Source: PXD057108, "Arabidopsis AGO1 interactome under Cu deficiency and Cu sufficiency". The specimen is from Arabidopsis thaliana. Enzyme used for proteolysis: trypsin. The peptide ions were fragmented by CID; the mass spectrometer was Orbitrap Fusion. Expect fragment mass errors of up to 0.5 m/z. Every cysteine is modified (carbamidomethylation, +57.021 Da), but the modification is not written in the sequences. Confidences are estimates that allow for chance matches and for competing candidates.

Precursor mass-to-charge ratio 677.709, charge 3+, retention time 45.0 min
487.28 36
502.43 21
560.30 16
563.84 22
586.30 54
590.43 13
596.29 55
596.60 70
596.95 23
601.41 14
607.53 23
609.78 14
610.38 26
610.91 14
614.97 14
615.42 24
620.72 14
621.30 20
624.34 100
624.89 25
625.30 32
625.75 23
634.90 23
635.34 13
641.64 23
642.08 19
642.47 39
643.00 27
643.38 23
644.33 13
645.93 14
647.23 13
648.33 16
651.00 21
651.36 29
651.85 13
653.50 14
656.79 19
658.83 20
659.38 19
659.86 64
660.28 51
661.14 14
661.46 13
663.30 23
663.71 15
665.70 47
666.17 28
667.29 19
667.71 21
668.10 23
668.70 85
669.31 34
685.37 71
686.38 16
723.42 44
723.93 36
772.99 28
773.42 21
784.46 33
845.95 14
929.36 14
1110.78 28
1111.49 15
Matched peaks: 487.28 y5, 586.30 y6, 685.37 y7, 784.46 y8, 596.60 y17 3+, 642.47 b5, 723.42 b13 2+, 772.99 b14 2+, 624.34 b11 2+ or b5-H2O, 686.38 y7 isotope
Best hit: EDQRILQAGVHVVVGTPGR, probable
PTMs: none; Formula: C87H147N29O27; Calculated mass: 2030.1021 Da; Explained intensity: 28%; Cleavages seen: 6 of 18; Precursor neutral mass: 2030.105 Da; Order not shown by the fragments: E1-D2, Q3-I5, L6-H11, G15-R19